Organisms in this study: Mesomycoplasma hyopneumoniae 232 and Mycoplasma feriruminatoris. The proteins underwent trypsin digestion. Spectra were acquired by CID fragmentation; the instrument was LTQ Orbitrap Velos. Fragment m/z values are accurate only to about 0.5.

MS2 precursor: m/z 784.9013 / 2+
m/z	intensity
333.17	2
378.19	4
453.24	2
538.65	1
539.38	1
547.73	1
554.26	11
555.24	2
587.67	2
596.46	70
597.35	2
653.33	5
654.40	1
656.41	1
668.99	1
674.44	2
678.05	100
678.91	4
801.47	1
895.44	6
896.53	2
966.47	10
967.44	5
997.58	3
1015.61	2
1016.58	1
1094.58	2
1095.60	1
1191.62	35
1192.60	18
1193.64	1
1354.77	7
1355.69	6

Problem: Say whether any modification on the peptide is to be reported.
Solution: No reportable modification.

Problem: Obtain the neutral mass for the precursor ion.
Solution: With 1.00728 as the proton mass, (m/z − 1.00728) × 2 = 1567.788 Da.

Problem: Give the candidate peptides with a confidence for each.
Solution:
1. TIYPQAELVTYDR - very high

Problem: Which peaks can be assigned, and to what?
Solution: 453.24 (y3 +YDR); 554.26 (y4 +T); 653.33 (y5 +V); 895.44 (y7 +EL); 966.47 (y8 +A); 1094.58 (y9 +Q); 1191.62 (y10 +P); 596.46 (y10^2); 1354.77 (y11 +Y); 678.05 (y11^2); 378.19 (b3 +TIY); 674.44 (b6 +PQA); 1015.61 (b9 +ELV); 997.58 (b9-H2O); 555.24 (y4+i); 654.40 (y5+i); 896.53 (y7+i); 967.44 (y8+i); 1016.58 (b9+i); 1095.60 (y9+i); 1192.60 (y10+i); 1355.69 (y11+i)